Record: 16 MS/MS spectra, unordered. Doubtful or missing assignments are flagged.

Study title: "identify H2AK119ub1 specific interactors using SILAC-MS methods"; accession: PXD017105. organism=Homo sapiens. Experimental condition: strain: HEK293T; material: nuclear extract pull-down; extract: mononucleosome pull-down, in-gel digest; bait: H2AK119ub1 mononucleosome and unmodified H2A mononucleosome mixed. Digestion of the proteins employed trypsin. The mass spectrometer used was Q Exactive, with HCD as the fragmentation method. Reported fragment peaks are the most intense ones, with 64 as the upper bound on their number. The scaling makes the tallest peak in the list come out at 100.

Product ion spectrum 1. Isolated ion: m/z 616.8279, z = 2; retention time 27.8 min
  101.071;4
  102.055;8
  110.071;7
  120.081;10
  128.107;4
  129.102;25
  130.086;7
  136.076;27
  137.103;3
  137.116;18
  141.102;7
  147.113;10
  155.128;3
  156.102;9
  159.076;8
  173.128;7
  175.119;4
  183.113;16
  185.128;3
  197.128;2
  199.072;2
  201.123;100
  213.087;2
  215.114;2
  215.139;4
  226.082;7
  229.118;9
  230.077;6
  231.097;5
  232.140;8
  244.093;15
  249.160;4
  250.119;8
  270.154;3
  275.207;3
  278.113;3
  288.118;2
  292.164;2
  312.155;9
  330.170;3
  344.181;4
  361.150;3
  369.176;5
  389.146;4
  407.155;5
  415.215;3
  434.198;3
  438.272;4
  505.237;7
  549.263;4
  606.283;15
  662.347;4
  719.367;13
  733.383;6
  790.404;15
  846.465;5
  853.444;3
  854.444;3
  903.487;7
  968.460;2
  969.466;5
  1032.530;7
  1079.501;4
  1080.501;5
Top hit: VTELALTASD[Carbamidomethyl]R (0.50) or other (0.50)
Fragment matches: 102.06 imm. E, 173.13 a_2, 175.12 y_1, 183.11 b_2-H2O, 201.12 b_2, 312.16 b_3-H2O, 344.18 int TEL, 434.20 y_3, 505.24 y_4, 606.28 y_5, 719.37 y_6, 790.40 y_7, 903.49 y_8, 1032.53 y_9

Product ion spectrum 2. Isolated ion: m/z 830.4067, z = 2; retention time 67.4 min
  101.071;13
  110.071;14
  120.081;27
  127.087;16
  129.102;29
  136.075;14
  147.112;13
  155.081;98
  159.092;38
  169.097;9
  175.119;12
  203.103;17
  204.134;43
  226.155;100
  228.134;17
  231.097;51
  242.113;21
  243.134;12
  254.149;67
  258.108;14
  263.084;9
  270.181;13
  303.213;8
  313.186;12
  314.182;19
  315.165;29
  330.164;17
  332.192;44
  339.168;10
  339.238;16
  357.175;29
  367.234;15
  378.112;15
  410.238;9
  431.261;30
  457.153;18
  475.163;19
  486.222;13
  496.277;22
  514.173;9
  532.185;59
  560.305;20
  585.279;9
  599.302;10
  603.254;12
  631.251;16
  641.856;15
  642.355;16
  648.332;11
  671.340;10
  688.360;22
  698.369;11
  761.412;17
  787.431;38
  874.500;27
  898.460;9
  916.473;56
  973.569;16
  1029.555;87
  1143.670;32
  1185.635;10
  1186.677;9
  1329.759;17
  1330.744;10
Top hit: C[Pyro-carbamidomethyl]FSPGVIEVQEVQGK (0.70) or other (0.30)
Fragment matches: 101.07 imm. Q, 120.08 imm. F, 129.10 y_1-H2O, 147.11 y_1, 204.13 y_2, 242.11 int SPG, 254.15 int PGV, 263.08 a_2, 270.18 int GVI, 314.18 y_3-H2O, 315.17 y_3-NH3, 332.19 y_3, 339.17 int EVQ-H2O, 357.18 int EVQ, 367.23 int PGVI, 378.11 b_3, 431.26 y_4, 457.15 b_4-H2O, 475.16 b_4, 486.22 int EVQE, 496.28 int PGVIE, 514.17 b_5-H2O, 532.19 b_5, 560.31 y_5, 631.25 b_6, 641.86 y_12++, 642.36 y_12++ iso1, 671.34 y_6-NH3, 688.36 y_6, 787.43 y_7, 898.46 y_8-H2O, 916.47 y_8, 1029.56 y_9, 1185.64 y_11

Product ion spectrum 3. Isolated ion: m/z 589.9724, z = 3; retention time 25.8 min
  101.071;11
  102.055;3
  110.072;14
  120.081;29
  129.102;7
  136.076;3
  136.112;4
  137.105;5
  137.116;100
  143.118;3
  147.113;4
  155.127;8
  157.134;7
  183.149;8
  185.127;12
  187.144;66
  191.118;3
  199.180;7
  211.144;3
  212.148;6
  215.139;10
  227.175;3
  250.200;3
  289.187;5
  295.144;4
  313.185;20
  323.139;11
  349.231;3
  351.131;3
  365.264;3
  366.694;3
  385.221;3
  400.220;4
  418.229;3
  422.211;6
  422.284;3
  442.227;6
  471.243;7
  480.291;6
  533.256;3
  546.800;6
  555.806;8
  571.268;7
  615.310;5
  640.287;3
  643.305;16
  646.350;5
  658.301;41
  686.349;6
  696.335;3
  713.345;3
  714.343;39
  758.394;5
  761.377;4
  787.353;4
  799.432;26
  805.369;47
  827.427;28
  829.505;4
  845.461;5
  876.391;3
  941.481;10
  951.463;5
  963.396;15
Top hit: AFR[Label:13C(6)15N(4)]EEAIK[Label:13C(6)15N(2)]FSEEQR[Label:13C(6)15N(4)] (0.99)
Chemical formula: C58[13C]18H118N12[15N]10O25
Calculated monoisotopic mass: 1766.8946 Da
Mass error: +0.4 ppm
Cleavages seen: 10 of 13
Species: Homo sapiens
Residues whose order the peaks leave open: A1-R3
Fragment matches: 101.07 imm. Q, 102.06 imm. E, 120.08 imm. F, 185.13 y_1, 191.12 a_2, 250.20 int IK[Label:13C(6)15N(2)], 313.19 y_2, 385.22 b_3, 442.23 y_3, 471.24 y_7++, 546.80 b_9-H2O++, 555.81 b_9++, 571.27 y_4, 615.31 a_5, 640.29 y_5-H2O, 643.31 b_5, 658.30 y_5, 686.35 a_6, 696.34 b_6-H2O, 714.34 b_6, 787.35 y_6-H2O, 799.43 a_7, 805.37 y_6, 827.43 b_7, 941.48 y_7

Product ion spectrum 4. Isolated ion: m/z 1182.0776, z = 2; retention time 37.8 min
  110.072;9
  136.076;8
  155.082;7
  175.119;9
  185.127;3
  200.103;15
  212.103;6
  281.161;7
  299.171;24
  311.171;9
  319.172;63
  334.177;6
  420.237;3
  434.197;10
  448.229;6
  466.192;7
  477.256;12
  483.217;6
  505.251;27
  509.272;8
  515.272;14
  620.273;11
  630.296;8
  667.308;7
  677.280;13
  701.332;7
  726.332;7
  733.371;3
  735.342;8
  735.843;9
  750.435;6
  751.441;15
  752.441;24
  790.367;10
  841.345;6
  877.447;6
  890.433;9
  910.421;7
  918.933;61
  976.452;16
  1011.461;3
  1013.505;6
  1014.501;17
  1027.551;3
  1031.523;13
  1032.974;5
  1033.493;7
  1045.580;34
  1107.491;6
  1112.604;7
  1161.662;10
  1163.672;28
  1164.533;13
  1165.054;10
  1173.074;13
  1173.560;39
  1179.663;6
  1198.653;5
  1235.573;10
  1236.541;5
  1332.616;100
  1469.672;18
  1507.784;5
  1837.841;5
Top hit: QAVIN[Deamidated]GPNVHPGASMVINEDGSR (0.99)
Chemical formula: C98H159N31O35S
Calculated monoisotopic mass: 2362.1336 Da
Mass error: +3.0 ppm
Cleavages seen: 14 of 22
Species: Homo sapiens
Residues whose order the peaks leave open: Q1-A2, P7-V9, G12-A13, S14-V16, N18-E19, G21-S22
Fragment matches: 110.07 imm. H, 155.08 int GP, 175.12 y_1, 200.10 b_2, 212.10 int PN, 281.16 b_3-H2O, 299.17 b_3, 311.17 int PNV, 319.17 y_3, 434.20 y_4, 448.23 int PNVH, 509.27 b_5-H2O, 677.28 y_6, 726.33 y_14-H2O++, 735.34 y_14++, 735.84 y_14++ iso1, 790.37 y_7, 877.45 b_9-NH3, 890.43 y_17++, 910.42 y_18-NH3++, 918.93 y_18++, 976.45 y_19++, 1013.51 b_10-H2O, 1014.50 b_10-NH3, 1031.52 b_10, 1032.97 y_20++, 1107.49 y_10, 1173.07 precursor-H2O++, 1173.56 precursor-NH3++, 1235.57 y_12, 1332.62 y_13, 1469.67 y_14

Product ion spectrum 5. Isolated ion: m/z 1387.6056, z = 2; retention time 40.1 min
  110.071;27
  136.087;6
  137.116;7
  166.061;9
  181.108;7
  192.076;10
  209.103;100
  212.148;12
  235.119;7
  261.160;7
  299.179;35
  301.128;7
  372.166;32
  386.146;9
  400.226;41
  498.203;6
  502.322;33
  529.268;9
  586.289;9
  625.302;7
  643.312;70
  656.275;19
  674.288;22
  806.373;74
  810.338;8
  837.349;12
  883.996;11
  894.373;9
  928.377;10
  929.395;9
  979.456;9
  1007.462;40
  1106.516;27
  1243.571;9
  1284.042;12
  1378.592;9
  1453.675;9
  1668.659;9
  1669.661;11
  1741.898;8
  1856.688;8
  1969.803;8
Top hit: AHYGSSAYGLVHC[Carbamidomethyl]C[Carbamidomethyl]YEIYGGETSGK[Label:13C(6)15N(2)] (0.99)
Chemical formula: C114[13C]6H172N30[15N]2O40S2
Calculated monoisotopic mass: 2773.1992 Da
Mass error: -0.9 ppm
Cleavages seen: 16 of 24
Species: Homo sapiens
Residues whose order the peaks leave open: A1-H2, G4-A7, C13-E16, G24-K25
Fragment matches: 110.07 imm. H, 137.12 y_1-H2O, 181.11 a_2, 209.10 b_2, 212.15 y_2, 299.18 y_3, 301.13 int HY, 372.17 b_3, 400.23 y_4, 498.20 b_5-H2O, 529.27 y_5, 586.29 y_6, 625.30 y_7-H2O, 643.31 y_7, 656.28 b_7-H2O, 674.29 b_7, 806.37 y_8, 837.35 b_8, 894.37 b_9, 928.38 b_16++, 979.46 a_10, 1007.46 b_10, 1106.52 b_11, 1243.57 b_12, 1378.59 precursor-H2O++, 1668.66 y_14, 1669.66 y_14 iso1

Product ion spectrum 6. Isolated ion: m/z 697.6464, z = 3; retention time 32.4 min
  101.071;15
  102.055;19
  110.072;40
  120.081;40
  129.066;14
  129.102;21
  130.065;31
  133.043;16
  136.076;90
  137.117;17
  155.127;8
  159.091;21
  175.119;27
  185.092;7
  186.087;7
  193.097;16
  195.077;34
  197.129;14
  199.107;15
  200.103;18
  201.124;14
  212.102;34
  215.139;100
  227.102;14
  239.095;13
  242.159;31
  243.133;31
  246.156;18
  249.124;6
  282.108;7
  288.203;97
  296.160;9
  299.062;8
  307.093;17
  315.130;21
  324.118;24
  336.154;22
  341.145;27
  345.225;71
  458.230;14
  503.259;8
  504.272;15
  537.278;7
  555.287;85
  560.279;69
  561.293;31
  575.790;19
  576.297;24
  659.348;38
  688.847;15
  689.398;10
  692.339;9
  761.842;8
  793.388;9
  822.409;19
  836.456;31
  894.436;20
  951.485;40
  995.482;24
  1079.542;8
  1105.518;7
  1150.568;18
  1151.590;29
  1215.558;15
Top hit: NPEVEFC[Carbamidomethyl]GYTTTHPSESK[Label:13C(6)15N(2)] (0.99)
Chemical formula: C83[13C]6H131N21[15N]2O33S
Calculated monoisotopic mass: 2089.9142 Da
Mass error: +1.5 ppm
Cleavages seen: 12 of 17
Species: Homo sapiens
Residues whose order the peaks leave open: N1-P2, V4-E5, F6-C7, G8-Y9, S15-E16
Fragment matches: 102.06 imm. E, 110.07 imm. H, 120.08 imm. F, 133.04 imm. C(cam), 136.08 imm. Y, 137.12 y_1-H2O, 155.13 y_1, 195.08 b_2-NH3, 212.10 b_2, 242.16 y_2, 324.12 b_3-NH3, 341.15 b_3, 458.23 y_4, 537.28 y_5-H2O, 555.29 y_5, 692.34 y_6, 761.84 y_13++, 793.39 y_7, 894.44 y_8, 995.48 y_9, 1215.56 y_11

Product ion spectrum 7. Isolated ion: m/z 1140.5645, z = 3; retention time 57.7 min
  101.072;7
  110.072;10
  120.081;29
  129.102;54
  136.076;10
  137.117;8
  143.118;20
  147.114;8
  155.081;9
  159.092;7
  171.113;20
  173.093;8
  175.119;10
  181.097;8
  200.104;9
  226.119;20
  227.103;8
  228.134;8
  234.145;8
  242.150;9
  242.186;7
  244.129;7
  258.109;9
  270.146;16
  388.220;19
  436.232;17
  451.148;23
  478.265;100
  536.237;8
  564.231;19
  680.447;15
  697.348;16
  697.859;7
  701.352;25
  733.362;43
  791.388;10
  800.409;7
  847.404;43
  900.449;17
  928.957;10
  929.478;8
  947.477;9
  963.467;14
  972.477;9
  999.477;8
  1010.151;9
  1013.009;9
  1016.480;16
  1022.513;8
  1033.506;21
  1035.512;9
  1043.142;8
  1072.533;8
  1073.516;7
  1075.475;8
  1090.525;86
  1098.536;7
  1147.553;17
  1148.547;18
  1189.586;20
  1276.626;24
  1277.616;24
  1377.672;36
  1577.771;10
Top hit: LKTE[Carbamidomethyl]QGGAHFSVSSLAEGSVTSVGSVNPAENFR (0.15) or LKTEQGGAH[Carbamidomethyl]FSVSSLAEGSVTSVGSVNPAENFR (0.15) or other (0.70)
Localization is not certain.
Fragment matches, taking the likeliest candidate: 101.07 imm. Q, 110.07 imm. H, 120.08 imm. F, 175.12 y_1, 226.12 int GSV-H2O, 242.19 b_2, 244.13 int GSV, 258.11 int AEG, 436.23 y_3, 697.35 b_6-NH3, 733.36 y_6, 800.41 b_15++, 847.40 y_7, 900.45 b_17++, 928.96 b_18++, 963.47 b_19-H2O++, 972.48 b_19++, 1013.01 b_20-H2O++, 1016.48 y_9-NH3, 1033.51 y_9, 1072.53 b_21++, 1090.53 y_10, 1189.59 y_11, 1276.63 y_12, 1377.67 y_13

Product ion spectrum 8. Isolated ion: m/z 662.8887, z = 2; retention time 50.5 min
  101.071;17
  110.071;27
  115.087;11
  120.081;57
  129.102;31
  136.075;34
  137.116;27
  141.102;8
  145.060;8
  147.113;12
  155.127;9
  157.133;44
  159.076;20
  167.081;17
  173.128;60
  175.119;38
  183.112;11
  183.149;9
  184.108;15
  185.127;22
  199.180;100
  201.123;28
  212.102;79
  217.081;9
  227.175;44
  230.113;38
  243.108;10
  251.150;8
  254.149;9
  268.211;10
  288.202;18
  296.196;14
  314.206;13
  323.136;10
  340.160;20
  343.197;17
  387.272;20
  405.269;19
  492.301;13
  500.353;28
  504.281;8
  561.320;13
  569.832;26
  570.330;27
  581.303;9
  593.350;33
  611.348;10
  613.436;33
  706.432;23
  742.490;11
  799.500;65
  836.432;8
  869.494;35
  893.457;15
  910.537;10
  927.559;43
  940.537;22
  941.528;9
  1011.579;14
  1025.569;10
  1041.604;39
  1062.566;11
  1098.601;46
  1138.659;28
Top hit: LLSAAYITSHLK[Label:13C(6)15N(2)] (0.99)
Chemical formula: C55[13C]6H101N13[15N]2O17
Calculated monoisotopic mass: 1323.7642 Da
Mass error: -1.0 ppm
Cleavages seen: 10 of 11
Species: Homo sapiens
Residues whose order the peaks leave open: none
Fragment matches: 110.07 imm. H, 136.08 imm. Y, 137.12 y_1-H2O, 155.13 y_1, 199.18 a_2, 212.10 int SAA-H2O, 227.18 b_2, 230.11 int SAA, 268.21 y_2, 296.20 b_3-H2O, 314.21 b_3, 343.20 int LSAA, 405.27 y_3, 492.30 y_4, 593.35 y_5, 706.43 y_6, 869.49 y_7, 940.54 y_8, 1011.58 y_9, 1098.60 y_10

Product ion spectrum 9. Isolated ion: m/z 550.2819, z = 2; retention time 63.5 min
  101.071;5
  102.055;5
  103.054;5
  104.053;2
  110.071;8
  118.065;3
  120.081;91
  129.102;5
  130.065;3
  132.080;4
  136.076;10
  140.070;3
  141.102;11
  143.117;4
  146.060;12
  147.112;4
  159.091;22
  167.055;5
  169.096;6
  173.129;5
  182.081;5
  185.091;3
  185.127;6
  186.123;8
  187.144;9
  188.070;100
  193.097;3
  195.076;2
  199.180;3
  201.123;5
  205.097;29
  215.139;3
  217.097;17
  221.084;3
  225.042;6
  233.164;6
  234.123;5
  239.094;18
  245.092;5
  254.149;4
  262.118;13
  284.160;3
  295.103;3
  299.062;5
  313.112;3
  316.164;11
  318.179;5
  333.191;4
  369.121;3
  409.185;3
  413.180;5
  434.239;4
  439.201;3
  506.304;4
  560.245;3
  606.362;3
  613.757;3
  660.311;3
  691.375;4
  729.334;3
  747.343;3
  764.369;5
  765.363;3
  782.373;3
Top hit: FNFK[Carbamidomethyl]TSLW (0.30) or other (0.70)
Fragment matches: 120.08 imm. F, 159.09 imm. W, 205.10 y_1, 234.12 a_2, 245.09 b_2-NH3, 262.12 b_2, 318.18 y_2, 409.19 b_3, 434.24 int FK[Carbamidomethyl]T, 691.38 y_5, 764.37 b_6-H2O, 782.37 b_6

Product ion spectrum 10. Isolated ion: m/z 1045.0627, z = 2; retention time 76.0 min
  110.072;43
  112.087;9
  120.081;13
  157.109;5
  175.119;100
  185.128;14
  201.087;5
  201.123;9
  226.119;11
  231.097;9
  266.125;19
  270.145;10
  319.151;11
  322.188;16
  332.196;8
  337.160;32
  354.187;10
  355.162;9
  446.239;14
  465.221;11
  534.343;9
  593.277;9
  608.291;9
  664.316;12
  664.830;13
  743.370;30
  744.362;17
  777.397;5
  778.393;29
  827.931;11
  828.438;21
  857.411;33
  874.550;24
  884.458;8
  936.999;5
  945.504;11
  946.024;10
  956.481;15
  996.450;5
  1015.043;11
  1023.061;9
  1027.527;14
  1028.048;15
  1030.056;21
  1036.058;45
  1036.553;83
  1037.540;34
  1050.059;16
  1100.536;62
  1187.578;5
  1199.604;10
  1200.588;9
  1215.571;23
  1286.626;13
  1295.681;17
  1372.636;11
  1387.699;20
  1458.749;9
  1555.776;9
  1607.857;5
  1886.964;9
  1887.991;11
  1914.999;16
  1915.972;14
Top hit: AQHQQALSSLELLNVLFR and a sodium ion in place of a proton (+21.982 Da), position not fixed by the fragments (0.90)
Species: Homo sapiens
Fragment matches: 110.07 imm. H, 112.09 imm. R-NH3, 120.08 imm. F, 157.11 y_1-H2O, 175.12 y_1, 185.13 int AL, 201.12 int LS, 266.13 int QH, 319.15 b_3-H2O, 322.19 y_2, 337.16 b_3, 465.22 b_4, 534.34 y_4, 593.28 b_5, 608.29 b_11++, 664.32 b_6, 664.83 b_12++, 777.40 b_7, 778.39 b_14++, 827.93 b_15++, 828.44 b_15++ iso1, 874.55 y_7, 884.46 b_16++, 937.00 y_16-NH3++, 945.50 y_16++, 1036.06 precursor-H2O++, 1036.55 precursor-NH3++, 1187.58 a_11, 1215.57 b_11, 1295.68 y_11-NH3, 1555.78 b_14, 1607.86 y_14-NH3, 1915.00 b_17

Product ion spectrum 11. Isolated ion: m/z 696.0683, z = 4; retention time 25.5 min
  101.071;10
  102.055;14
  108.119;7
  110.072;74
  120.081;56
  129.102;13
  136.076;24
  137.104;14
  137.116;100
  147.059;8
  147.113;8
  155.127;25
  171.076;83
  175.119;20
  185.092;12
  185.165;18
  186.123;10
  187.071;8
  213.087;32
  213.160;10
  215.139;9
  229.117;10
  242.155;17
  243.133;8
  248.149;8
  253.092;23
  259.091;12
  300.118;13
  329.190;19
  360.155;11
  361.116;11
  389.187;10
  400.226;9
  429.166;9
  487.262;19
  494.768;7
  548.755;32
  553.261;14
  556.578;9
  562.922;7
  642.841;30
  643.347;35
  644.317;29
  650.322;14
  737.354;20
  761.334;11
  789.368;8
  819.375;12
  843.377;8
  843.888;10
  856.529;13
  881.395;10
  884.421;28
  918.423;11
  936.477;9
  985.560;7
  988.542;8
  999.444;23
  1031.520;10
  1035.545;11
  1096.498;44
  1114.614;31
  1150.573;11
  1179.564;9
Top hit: K[Label:13C(6)15N(2)]EELEEDHK[Label:13C(6)15N(2)]C[Carbamidomethyl]SHFPDFSYSASSK[Label:13C(6)15N(2)] (0.99)
Chemical formula: C101[13C]18H173N25[15N]6O43S
Calculated monoisotopic mass: 2780.2450 Da
Mass error: -0.3 ppm
Cleavages seen: 11 of 22
Species: Homo sapiens
Residues whose order the peaks leave open: K1-D7, H8-F13
Fragment matches: 102.06 imm. E, 110.07 imm. H, 120.08 imm. F, 136.08 imm. Y, 137.12 y_1-H2O, 155.13 y_1, 242.16 y_2, 248.15 b_2-H2O, 329.19 y_3, 360.16 int FPD, 400.23 y_4, 487.26 y_5, 548.76 y_10++, 650.32 y_6, 737.35 y_7, 761.33 b_12-NH3++, 843.38 b_13++, 881.40 b_7, 884.42 y_8, 999.44 y_9, 1096.50 y_10

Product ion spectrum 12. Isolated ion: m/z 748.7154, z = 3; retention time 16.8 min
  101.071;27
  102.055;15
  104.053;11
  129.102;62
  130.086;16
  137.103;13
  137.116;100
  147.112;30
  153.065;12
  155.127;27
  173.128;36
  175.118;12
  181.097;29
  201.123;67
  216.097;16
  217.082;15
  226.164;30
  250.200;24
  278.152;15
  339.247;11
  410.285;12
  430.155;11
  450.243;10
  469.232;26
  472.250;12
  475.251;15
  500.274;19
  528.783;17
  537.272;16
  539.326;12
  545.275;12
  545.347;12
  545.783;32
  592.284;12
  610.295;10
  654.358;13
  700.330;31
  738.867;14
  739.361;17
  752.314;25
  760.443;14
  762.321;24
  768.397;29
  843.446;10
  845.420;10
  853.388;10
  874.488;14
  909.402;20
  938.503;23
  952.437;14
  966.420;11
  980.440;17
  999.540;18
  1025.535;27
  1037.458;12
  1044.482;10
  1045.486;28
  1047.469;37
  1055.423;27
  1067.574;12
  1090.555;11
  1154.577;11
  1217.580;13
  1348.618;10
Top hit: R[Label:13C(6)15N(4)]K[Label:13C(6)15N(2)]ELSQNTDESGLNDEAIAK[Label:13C(6)15N(2)] (0.99)
Chemical formula: C72[13C]18H152N20[15N]8O37
Calculated monoisotopic mass: 2243.1240 Da
Mass error: +0.2 ppm
Cleavages seen: 13 of 19
Species: Homo sapiens
Residues whose order the peaks leave open: R1-L4, S5-Q6, T8-D9, G12-L13
Fragment matches: 101.07 imm. Q, 102.06 imm. E, 137.12 y_1-H2O, 155.13 y_1, 226.16 y_2, 339.25 y_3, 410.29 y_4, 430.16 int NDEA, 537.27 b_9-NH3++, 539.33 y_5, 545.35 b_4, 545.78 b_9++, 654.36 y_6, 738.87 b_13++, 760.44 b_6, 768.40 y_7, 874.49 b_7, 938.50 y_9, 1025.54 y_10, 1090.56 b_9, 1154.58 y_11

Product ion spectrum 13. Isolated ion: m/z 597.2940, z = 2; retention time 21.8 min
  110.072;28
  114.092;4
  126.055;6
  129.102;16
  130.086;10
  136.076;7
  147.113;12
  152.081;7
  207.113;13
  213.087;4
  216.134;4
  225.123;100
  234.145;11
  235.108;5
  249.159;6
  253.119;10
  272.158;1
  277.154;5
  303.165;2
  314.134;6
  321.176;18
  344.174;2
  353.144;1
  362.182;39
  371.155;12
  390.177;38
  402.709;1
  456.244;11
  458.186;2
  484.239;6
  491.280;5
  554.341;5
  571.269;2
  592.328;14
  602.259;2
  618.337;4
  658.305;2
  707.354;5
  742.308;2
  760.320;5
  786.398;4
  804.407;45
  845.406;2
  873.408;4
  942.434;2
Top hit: unknown

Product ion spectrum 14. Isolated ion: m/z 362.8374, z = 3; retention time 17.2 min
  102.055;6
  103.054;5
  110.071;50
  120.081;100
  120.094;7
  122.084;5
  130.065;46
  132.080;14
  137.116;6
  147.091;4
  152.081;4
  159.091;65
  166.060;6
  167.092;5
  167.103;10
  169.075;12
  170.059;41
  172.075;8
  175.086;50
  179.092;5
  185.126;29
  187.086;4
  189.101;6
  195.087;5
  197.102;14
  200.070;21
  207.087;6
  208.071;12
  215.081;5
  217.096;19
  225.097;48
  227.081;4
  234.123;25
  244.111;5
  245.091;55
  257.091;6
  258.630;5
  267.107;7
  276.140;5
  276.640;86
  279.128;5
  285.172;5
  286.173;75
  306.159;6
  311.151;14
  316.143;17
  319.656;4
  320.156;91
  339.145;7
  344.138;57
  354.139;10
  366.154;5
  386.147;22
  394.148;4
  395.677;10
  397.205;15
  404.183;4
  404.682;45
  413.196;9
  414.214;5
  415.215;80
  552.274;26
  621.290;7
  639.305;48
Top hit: NFWSHETR[Label:13C(6)15N(4)] (0.99)
Chemical formula: C42[13C]6H65N11[15N]4O14
Calculated monoisotopic mass: 1085.4918 Da
Mass error: -1.3 ppm
Cleavages seen: 6 of 7
Species: Homo sapiens
Residues whose order the peaks leave open: N1-F2
Fragment matches: 102.06 imm. E, 110.07 imm. H, 120.08 imm. F, 159.09 imm. W, 185.13 y_1, 197.10 int SH-CO, 207.09 int SH-H2O, 225.10 int SH, 234.12 a_2, 245.09 b_2-NH3, 267.11 int HE, 276.64 y_4++, 286.17 y_2, 311.15 y_5-H2O++, 320.16 y_5++, 354.14 int SHE, 397.21 y_3-H2O, 404.68 y_6-NH3++, 413.20 y_6++, 415.22 y_3, 552.27 y_4, 621.29 y_5-H2O, 639.31 y_5

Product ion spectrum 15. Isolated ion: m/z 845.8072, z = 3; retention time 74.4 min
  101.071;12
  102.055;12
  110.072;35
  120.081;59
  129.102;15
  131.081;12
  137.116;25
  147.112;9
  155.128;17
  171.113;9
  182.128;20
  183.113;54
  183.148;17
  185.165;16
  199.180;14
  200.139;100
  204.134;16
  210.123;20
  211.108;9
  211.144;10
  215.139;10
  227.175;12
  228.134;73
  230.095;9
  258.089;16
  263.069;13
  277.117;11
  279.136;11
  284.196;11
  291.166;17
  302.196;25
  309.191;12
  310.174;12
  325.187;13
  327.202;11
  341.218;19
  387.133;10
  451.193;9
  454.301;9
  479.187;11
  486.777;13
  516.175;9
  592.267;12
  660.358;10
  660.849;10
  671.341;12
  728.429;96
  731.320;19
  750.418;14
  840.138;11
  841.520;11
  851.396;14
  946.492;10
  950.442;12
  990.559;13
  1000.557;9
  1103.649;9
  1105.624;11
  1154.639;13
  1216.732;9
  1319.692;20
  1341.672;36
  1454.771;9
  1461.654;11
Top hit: unidentified

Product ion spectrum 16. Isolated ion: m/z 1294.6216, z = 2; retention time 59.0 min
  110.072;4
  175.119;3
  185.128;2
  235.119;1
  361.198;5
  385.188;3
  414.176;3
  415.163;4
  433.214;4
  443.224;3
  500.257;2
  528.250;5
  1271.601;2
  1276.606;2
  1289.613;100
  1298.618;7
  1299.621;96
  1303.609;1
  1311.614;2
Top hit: NHSLIQIWC[Carbamidomethyl]HPDSLQAPTSMSR[Label:13C(6)15N(4)] (0.40) or other (0.60)
Fragment matches: 110.07 imm. H, 185.13 y_1, 235.12 int HP, 385.19 y_3-H2O, 1271.60 b_10-H2O, 1289.61 b_10, 1299.62 y_12